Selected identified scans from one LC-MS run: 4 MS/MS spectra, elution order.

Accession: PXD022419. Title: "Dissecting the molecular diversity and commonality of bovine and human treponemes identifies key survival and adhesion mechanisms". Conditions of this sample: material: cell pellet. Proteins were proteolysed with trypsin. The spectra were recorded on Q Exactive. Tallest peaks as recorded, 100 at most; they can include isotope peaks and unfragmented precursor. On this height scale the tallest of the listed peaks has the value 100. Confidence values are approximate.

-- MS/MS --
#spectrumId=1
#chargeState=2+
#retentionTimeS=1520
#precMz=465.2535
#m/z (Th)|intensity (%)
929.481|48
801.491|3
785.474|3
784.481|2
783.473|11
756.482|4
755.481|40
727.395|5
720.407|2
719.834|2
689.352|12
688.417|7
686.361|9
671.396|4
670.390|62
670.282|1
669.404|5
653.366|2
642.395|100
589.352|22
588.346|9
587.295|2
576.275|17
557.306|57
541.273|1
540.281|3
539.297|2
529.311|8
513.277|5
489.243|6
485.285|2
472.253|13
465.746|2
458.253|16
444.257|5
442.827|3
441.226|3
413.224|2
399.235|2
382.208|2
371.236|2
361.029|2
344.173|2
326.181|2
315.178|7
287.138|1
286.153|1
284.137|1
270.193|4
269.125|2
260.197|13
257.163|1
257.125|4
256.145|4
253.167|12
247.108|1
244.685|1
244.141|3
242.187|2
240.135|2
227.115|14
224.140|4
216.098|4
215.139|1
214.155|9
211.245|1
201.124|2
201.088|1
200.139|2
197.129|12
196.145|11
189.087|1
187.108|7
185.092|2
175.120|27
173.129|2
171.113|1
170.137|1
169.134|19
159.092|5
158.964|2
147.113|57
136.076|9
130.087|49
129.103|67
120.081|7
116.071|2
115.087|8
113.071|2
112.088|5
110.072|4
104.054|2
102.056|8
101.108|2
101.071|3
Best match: SRVEPWR, very likely
Mass error: +4.9 ppm
Share of listed intensity explained: 13%
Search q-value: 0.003
Source protein: Peptide chain release factor 2 (prfB, A0AAE6ITZ0)
Ion assignments: 175.120 y1, 458.253 y3, 587.295 y4, 686.361 y5, 244.141 b2, 472.253 b4, 344.173 y2-NH3, 441.226 y3-NH3, 413.224 y6-NH3++, 227.115 b2-NH3, 326.181 b3-NH3, 444.257 a4, 102.056 Imm-E, 112.088 Imm-R-NH3, 159.092 Imm-W

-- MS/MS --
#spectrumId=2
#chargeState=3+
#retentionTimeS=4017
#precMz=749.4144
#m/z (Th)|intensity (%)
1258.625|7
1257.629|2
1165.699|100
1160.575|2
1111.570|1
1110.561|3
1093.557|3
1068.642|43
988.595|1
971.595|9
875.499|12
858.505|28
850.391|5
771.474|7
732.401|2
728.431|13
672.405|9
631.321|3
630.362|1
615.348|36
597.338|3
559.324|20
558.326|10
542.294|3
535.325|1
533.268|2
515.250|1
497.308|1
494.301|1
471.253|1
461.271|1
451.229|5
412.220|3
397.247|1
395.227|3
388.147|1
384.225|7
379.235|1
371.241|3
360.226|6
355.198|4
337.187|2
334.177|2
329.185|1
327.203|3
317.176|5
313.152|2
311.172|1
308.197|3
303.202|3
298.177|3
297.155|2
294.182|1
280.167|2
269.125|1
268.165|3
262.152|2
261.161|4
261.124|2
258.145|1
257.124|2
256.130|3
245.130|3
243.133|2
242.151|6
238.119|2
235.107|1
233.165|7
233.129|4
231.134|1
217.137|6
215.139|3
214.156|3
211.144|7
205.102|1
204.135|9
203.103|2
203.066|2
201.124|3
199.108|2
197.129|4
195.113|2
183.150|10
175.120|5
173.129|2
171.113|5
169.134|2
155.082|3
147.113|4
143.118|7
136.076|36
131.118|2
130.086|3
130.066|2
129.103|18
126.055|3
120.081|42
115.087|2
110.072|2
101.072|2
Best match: AGLSDANKPLGSFLFLGPTGVGK, near certain
Mass error: +4.8 ppm
Share of listed intensity explained: 35%
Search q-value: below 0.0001
Source protein: Chaperone protein ClpB (clpB, A0AAE6ITN5)
Ion assignments: 147.113 y1, 204.135 y2, 303.202 y3, 360.226 y4, 461.271 y5, 558.326 y6, 615.348 y7, 728.431 y8, 875.499 y9, 988.595 y10, 242.151 b3, 329.185 b4, 515.250 b6, 1258.625 b13, 129.103 y1-H2O, 130.086 y1-NH3, 597.338 y7-H2O, 559.324 y11-H2O++, 311.172 b4-H2O, 1093.557 b12-H2O, 101.072 a2, 214.156 a3, 238.119 int(GPT-H2O), 256.130 int(GPT), 258.145 int(GLS), 268.165 int(PLG), 313.152 int(GPTG), 355.198 int(PLGS), 388.147 int(SDAN), 412.220 int(PTGVG), 120.081 Imm-F
Likely also present: GIYPPISVLPSLSR [z=2] - 171.113 b2, 175.120 y1, 262.152 y2, 334.177 b3, 672.405 y6, 771.474 y7, 858.505 y8, 971.595 y9, 1068.642 y10, 1165.699 y11

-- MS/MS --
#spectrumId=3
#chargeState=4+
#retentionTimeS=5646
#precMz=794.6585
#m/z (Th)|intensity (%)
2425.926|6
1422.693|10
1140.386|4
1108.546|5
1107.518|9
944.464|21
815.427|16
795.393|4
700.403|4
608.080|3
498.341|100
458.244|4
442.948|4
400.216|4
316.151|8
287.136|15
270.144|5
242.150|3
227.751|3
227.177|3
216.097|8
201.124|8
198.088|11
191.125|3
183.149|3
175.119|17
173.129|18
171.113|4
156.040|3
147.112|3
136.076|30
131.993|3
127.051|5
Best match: GSAAIGLAQIGDDATVSILSDLYEDSDPILR, very likely
Mass error: +3.7 ppm
Share of listed intensity explained: 85%
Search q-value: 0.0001
Ion assignments: 175.119 y1, 498.341 y4, 700.403 y6, 815.427 y7, 944.464 y8, 1107.518 y9, 1422.693 y12, 216.097 b3, 287.136 b4, 400.216 b5, 127.051 b2-H2O, 198.088 b3-H2O, 171.113 int(IG), 173.129 int(TV-CO), 201.124 int(TV), 227.177 int(IL), 242.150 int(QI), 316.151 int(LSD), 136.076 Imm-Y

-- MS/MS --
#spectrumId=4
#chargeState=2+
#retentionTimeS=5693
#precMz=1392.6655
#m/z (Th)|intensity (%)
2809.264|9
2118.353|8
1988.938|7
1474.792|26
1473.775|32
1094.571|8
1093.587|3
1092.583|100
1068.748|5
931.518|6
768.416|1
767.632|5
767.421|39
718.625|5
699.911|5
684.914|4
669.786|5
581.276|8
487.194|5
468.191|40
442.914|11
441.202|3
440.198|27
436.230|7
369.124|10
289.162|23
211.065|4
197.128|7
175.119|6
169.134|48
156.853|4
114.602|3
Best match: [-17.0265]-QC[+57.0215]PVIADNWEDPQGVPIDAFLFGGR, very likely
Mass error: +5.4 ppm
Share of listed intensity explained: 76%
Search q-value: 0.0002
Source protein: Phosphoenolpyruvate carboxykinase [GTP] (pckG, A0A0B7H049)
Ion assignments: 175.119 y1, 289.162 y3, 436.230 y4, 767.421 y7, 1092.583 y10, 1473.775 y14, 369.124 b3, 468.191 b4, 581.276 b5, 440.198 a4, 169.134 int(PV-CO), 197.128 int(PV), 487.194 int(ADNW), 441.202 a4 M+1, 1093.587 y10 M+1